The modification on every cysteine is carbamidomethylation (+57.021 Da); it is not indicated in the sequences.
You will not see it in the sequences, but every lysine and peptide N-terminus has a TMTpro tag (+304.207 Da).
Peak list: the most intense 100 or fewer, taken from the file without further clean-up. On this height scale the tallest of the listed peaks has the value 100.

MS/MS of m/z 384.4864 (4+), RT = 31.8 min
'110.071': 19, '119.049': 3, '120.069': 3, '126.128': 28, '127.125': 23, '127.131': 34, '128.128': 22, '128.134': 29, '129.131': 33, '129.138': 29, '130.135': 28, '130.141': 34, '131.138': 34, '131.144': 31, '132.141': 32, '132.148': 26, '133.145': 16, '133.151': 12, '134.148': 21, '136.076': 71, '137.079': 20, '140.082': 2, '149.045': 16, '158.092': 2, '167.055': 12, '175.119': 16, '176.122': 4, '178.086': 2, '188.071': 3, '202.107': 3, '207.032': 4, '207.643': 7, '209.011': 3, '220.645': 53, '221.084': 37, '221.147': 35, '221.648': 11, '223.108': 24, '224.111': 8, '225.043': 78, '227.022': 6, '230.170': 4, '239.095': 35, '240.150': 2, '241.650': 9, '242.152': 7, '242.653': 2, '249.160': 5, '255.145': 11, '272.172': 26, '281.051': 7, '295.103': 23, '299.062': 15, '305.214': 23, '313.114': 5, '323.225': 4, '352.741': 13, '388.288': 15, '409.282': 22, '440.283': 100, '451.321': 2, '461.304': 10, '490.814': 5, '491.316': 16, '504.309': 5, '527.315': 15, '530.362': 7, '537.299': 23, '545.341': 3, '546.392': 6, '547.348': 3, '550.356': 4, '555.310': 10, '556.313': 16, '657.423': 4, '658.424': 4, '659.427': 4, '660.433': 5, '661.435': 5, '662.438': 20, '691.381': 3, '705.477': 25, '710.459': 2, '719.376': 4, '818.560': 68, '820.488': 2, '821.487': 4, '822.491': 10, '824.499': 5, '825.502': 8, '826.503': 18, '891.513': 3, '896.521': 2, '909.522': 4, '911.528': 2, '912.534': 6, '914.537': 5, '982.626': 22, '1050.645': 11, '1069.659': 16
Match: YSYLKPR
Certainty: secure
Bond coverage: 5 of 6
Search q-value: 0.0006
Precursor neutral mass: 1533.916 Da
Peak identities: 175.119 (y1 +R), 272.172 (y2 +P), 352.741 (y3 2+ +K), 409.282 (y4 2+ +L), 490.814 (y5 2+ +Y), 555.310 (b2 +YS), 158.092 (y1-NH3), 255.145 (y2-NH3), 537.299 (b2-H2O), 440.283 (a1), 527.315 (a2), 136.076 (imm. Y), 305.214 (whole tag), 126.128 (reporter), 127.125 (reporter), 127.131 (reporter), 128.128 (reporter), 128.134 (reporter), 129.131 (reporter), 129.138 (reporter), 130.135 (reporter), 130.141 (reporter), 131.138 (reporter), 131.144 (reporter), 132.141 (reporter), 132.148 (reporter), 133.145 (reporter), 133.151 (reporter), 134.148 (reporter), 137.079 (imm. Y M+1), 176.122 (y1 M+1)

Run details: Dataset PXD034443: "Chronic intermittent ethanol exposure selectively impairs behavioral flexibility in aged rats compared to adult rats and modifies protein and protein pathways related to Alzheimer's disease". organism=Rattus norvegicus. Experimental condition: material: hippocampus; time: young adult (8 weeks old at start); tmt mix: ethanol gavage and water gavage rats; fraction: 22. Peptides were generated by digestion with trypsin. Note that the instrument was Q Exactive HF.